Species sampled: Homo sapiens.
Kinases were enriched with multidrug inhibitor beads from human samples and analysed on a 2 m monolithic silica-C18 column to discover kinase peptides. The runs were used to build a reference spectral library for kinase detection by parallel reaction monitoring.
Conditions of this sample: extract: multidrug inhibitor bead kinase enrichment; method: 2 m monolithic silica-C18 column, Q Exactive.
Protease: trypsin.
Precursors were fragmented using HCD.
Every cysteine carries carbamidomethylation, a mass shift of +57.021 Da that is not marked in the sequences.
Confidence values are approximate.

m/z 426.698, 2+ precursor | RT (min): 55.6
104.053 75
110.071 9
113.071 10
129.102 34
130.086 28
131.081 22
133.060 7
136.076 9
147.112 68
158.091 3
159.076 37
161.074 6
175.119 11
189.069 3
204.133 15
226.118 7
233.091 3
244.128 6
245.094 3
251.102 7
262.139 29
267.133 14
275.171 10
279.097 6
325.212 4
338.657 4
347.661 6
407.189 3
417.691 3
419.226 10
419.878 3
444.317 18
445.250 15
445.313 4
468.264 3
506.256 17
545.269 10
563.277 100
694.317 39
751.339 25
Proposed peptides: {"TGMGSGSAGK": "99%"}
Modified residues: none
Chemical formula: C32H57N11O14S
Intensity explained: 75%
Taxon: Homo sapiens
Fragment ions: 147.11 y1 | 204.13 y2 | 275.17 y3 | 419.23 y5 | 506.26 y6 | 563.28 y7 | 694.32 y8 | 347.66 y8++ | 751.34 y9 | 159.08 b2 | 129.10 y1-H2O | 130.09 y1-NH3 | 545.27 y7-H2O | 338.66 y8-H2O++ | 131.08 a2 | 417.69 parent-H2O++ | 161.07 int. GM-CO | 189.07 int. GM | 104.05 imm. M